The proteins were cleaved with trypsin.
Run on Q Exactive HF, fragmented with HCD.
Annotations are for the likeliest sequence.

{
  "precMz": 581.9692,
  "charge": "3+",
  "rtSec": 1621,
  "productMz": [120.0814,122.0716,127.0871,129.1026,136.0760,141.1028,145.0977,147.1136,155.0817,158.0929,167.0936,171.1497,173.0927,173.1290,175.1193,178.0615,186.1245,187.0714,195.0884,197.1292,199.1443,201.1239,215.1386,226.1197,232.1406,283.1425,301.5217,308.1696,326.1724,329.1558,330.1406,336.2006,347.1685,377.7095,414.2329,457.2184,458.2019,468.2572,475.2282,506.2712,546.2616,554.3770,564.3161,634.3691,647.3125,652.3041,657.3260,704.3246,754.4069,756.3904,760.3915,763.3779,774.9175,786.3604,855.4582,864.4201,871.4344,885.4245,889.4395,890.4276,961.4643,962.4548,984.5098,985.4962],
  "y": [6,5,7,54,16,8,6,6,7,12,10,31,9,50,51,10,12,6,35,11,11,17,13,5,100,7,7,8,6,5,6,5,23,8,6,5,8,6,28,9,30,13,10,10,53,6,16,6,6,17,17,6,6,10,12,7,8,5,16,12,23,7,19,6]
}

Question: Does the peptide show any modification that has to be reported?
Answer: Yes, list deamidation on N15.

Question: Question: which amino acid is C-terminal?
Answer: R (arginine).

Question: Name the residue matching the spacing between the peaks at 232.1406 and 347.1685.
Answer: Subtraction gives 115.0279, which matches the residue mass of asparagine (N) with deamidation (115.0269).

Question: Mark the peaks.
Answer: 175.1193 y1, 232.1406 y2, 347.1685 y3, 475.2282 y4, 546.2616 y5, 647.3125 y6, 760.3915 y7, 889.4395 y8, 199.1443 b2, 756.3904 b8, 855.4582 b9, 984.5098 b10, 158.0929 y1-NH3, 329.1558 y3-H2O, 330.1406 y3-NH3, 457.2184 y4-H2O, 458.2019 y4-NH3, 871.4344 y8-H2O, 171.1497 a2, 145.0977 int(TA-CO), 155.0817 int(TA-H2O), 173.0927 int(TA), 186.1245 int(GK), 187.0714 int(DA), 197.1292 int(IT-H2O), 215.1386 int(IT), 414.2329 int(ITAQ)

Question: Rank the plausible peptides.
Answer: VVGKDAEGVEITAQN[+0.9840]GR
Match probability: 99%
Could also be: none close

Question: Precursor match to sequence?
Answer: We calculate m/z 581.9672, so the error is +3.4 ppm.